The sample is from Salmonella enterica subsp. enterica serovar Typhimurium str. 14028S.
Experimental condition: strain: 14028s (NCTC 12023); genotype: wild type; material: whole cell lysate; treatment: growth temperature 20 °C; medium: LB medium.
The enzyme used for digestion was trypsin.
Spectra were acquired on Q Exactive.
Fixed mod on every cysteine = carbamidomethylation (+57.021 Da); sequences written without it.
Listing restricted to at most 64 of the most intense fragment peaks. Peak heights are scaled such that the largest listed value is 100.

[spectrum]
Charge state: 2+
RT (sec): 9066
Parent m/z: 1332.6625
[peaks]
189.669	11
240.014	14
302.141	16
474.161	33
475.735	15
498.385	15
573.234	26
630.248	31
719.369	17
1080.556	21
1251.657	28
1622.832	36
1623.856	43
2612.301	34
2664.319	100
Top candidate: (carb)-WDEVGVDVVAEATGIFLTDETARK [0.40]
Peak identities:
719.369,y6
1080.556,y9
1622.832,y15
474.161,b3
573.234,b4
630.248,b5
2664.319,parent